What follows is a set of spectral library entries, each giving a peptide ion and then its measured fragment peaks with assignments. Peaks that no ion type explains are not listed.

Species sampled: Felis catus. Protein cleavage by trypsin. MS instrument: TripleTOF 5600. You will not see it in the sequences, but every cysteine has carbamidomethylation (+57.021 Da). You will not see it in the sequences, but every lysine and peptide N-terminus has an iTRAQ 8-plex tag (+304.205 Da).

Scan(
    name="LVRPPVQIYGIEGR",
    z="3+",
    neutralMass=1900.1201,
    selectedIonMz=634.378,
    peak_list={136.075: (60, "imm(Y)"), 175.117: (54, "y1"), 215.112: (37, "y2-NH3"), 232.138: (97, "y2"), 305.213: (47, "whole tag"), 325.189: (31, "int. PVQ"), 418.301: (71, "b1"), 422.238: (64, "int. PPVQ"), 531.291: (86, "y5"), 604.397: (43, "b8++"), 694.340: (93, "y6"), 807.437: (59, "y7"), 935.491: (66, "y8"), 1094.694: (49, "b7"), 1131.632: (35, "y10"), 1228.670: (100, "y11"), 1370.854: (35, "b9"), 1427.880: (33, "b10")}
)
Estimated probability: 99%

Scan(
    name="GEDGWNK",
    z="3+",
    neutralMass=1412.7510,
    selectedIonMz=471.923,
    peak_list={159.091: (100, "imm(W)"), 305.212: (19, "whole tag"), 362.235: (21, "b1"), 451.328: (25, "y1"), 491.279: (9, "b2"), 548.346: (14, "y2-NH3"), 565.370: (33, "y2"), 606.308: (39, "b3"), 663.329: (31, "b4")}
)
Estimated probability: 95%

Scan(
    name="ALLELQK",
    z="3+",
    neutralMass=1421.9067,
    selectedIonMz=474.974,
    peak_list={102.054: (4, "imm(E)"), 305.213: (12, "whole tag"), 348.255: (10, "a1"), 376.248: (100, "b1"), 451.320: (33, "y1"), 461.339: (20, "a2"), 489.331: (88, "b2"), 562.352: (14, "y2-NH3"), 574.425: (10, "a3"), 579.374: (9, "y2"), 602.422: (24, "b3"), 692.452: (4, "y3"), 731.459: (31, "b4"), 803.484: (3, "y4-H2O")}
)
Estimated probability: 99%

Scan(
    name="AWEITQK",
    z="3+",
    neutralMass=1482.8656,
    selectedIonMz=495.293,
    peak_list={102.056: (10, "imm(E)"), 159.092: (85, "imm(W)"), 376.244: (100, "b1"), 451.314: (73, "y1"), 534.335: (16, "a2"), 562.334: (41, "b2"), 562.355: (26, "y2-NH3"), 579.383: (12, "y2"), 663.379: (8, "a3"), 680.421: (12, "y3"), 691.379: (48, "b3")}
)
Estimated probability: 98%

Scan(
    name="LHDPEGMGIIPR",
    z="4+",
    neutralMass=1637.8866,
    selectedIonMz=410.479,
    peak_list={104.052: (10, "imm(M)"), 110.069: (47, "imm(H)"), 158.091: (21, "y1-NH3"), 175.119: (59, "y1"), 213.086: (5, "int. DP"), 227.103: (13, "int. PE"), 255.145: (38, "y2-NH3"), 272.168: (68, "y2"), 284.126: (53, "int. PEG"), 335.193: (5, "y6-NH3++"), 385.256: (37, "y3"), 390.294: (14, "a1"), 418.297: (99, "b1"), 498.337: (12, "y4"), 527.357: (7, "a2"), 555.350: (14, "b2"), 555.364: (49, "y5"), 670.381: (100, "b3"), 767.437: (5, "b4"), 868.478: (6, "a5"), 896.466: (7, "b5"), 953.491: (5, "b6")}
)
Estimated probability: 99%